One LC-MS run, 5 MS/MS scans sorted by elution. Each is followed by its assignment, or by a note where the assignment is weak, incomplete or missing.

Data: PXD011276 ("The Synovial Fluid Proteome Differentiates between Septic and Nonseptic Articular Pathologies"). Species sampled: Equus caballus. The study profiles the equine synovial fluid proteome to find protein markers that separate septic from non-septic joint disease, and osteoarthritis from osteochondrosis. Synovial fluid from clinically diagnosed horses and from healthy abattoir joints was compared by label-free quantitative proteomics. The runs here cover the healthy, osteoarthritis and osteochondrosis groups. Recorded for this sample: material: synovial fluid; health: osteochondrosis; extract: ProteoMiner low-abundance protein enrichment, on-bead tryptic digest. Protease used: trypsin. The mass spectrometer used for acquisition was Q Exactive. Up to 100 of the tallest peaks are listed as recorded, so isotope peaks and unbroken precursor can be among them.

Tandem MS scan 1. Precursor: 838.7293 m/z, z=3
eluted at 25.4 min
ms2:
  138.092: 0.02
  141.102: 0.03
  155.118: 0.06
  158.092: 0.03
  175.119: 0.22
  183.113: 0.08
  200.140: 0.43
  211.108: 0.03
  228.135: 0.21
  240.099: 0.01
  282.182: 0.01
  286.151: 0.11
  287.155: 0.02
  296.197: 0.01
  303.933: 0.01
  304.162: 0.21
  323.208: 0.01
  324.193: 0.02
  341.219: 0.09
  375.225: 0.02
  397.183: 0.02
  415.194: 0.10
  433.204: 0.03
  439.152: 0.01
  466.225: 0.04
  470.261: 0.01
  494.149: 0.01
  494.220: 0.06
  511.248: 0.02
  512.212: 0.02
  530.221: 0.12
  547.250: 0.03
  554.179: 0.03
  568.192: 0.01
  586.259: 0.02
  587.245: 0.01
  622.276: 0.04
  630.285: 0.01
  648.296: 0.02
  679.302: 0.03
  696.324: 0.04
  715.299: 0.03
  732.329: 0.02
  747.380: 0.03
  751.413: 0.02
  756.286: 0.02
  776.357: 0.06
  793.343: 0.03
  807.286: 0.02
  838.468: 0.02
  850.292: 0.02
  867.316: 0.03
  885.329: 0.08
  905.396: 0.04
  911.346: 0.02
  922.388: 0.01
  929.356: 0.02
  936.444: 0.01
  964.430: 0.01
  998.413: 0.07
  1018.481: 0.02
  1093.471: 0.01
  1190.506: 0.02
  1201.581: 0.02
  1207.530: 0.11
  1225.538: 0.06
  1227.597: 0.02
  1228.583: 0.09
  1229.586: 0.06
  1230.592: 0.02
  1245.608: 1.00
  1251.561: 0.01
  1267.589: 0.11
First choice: VQLN[+0.9840]FSAMASEVEEVKRC[+57.0215]MER, probability 70%; VQLNFSAMASEVEEVKRC[+57.0215]MER as its M+1 isotope, probability 5%; none of these, probability 25%
Annotated peaks, taking the likeliest candidate: 158.092: y1-NH3; 175.119: y1; 200.140: a2; 211.108: b2-NH3; 228.135: b2; 286.151: y2-H2O; 287.155: y2-H2O isotope; 304.162: y2; 323.208: b3-H2O; 324.193: b3-NH3; 341.219: b3

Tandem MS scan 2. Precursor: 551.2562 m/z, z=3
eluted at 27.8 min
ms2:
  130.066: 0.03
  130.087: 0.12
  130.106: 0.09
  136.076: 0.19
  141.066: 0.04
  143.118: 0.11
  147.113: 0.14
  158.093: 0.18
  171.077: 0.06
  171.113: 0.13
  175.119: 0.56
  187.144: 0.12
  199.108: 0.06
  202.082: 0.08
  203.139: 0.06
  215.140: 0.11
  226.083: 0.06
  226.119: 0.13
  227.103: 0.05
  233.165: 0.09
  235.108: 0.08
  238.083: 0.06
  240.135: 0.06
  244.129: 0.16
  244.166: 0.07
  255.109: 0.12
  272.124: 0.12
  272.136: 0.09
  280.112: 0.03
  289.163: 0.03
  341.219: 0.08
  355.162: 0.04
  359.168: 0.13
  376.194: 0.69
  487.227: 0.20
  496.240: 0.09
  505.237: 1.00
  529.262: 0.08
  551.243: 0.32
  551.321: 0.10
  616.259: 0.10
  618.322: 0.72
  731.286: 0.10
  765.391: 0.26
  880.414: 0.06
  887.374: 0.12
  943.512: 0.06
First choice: [+57.0215]-VDKENEDFLESNR, probability 75%; none of these, probability 25%
Annotated peaks: 158.093: y1-NH3; 175.119: y1; 202.082: int SN; 244.129: a2; 272.124: b2; 272.136: y2-NH3; 289.163: y2; 359.168: y3-NH3; 376.194: y3; 487.227: y4-H2O; 505.237: y4; 529.262: b4; 618.322: y5; 765.391: y6; 880.414: y7; 887.374: b7

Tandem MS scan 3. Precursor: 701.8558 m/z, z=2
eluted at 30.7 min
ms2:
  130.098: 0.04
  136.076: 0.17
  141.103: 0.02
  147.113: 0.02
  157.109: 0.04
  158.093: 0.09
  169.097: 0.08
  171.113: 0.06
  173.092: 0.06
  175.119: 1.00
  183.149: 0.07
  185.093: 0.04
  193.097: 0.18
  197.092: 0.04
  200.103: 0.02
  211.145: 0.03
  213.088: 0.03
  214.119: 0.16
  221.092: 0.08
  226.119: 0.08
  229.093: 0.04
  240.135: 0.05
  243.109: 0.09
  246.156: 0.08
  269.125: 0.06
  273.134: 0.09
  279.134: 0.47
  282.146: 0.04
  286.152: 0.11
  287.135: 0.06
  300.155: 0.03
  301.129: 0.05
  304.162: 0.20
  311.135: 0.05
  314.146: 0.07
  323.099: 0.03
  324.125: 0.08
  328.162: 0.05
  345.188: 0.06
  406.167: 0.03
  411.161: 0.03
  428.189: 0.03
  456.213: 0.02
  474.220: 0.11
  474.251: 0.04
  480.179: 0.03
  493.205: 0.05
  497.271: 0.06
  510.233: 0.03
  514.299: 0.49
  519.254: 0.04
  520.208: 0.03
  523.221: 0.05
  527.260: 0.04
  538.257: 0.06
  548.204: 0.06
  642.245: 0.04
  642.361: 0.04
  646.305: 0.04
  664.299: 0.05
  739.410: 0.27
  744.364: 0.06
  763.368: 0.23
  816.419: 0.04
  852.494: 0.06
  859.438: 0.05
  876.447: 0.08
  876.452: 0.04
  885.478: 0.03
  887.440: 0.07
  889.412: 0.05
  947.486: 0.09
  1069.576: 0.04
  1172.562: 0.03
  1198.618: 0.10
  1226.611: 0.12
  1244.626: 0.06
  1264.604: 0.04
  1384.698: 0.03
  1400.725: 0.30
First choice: no reliable match

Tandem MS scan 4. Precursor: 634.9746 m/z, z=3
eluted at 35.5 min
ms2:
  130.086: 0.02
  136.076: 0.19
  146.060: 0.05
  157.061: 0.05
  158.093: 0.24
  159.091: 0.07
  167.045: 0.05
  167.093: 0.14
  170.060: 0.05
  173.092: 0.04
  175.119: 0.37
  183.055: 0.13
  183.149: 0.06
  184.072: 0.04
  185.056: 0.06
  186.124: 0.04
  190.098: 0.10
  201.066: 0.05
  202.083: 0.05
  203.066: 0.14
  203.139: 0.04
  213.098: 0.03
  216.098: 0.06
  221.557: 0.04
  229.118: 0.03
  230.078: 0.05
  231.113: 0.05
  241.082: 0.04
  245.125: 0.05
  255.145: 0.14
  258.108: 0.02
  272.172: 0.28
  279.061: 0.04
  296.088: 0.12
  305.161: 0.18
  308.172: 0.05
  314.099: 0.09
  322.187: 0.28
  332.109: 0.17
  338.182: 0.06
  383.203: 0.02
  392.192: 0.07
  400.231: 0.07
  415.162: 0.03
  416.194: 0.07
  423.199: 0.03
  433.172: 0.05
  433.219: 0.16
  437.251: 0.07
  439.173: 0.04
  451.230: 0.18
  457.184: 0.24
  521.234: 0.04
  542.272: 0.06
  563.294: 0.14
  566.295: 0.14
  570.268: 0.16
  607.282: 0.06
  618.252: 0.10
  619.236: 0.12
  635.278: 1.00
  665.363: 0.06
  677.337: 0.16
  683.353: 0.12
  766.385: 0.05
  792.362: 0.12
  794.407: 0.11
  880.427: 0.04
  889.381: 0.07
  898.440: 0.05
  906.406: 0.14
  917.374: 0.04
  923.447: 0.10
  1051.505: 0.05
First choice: [+57.0215]-FDHLITNVNDNYQPR, probability 60%; FDH[+57.0215]LITNVNDNYQPR, probability 10%; none of these, probability 30%
Annotated peaks, taking the likeliest candidate: 136.076: Y immonium; 158.093: y1-NH3; 175.119: y1; 255.145: y2-NH3; 272.172: y2; 383.203: y3-NH3; 400.231: y3; 439.173: b3-H2O; 457.184: b3; 542.272: a4; 563.294: y4; 570.268: b4; 677.337: y5; 683.353: b5; 766.385: b6-H2O; 792.362: y6; 880.427: b7-H2O; 889.381: y7-NH3; 898.440: b7; 906.406: y7

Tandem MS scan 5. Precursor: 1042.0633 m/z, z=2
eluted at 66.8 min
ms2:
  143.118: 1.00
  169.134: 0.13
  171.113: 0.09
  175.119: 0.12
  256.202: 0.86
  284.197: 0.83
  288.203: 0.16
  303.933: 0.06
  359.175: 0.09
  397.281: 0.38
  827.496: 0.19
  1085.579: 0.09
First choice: [+57.0215]-ILLMNLNEEEPTVLELR, probability 40%; none of these, probability 60%
Annotated peaks: 143.118: a1; 171.113: b1; 175.119: y1; 256.202: a2; 284.197: b2; 288.203: y2; 359.175: int LMN; 397.281: b3; 827.496: y7; 1085.579: y9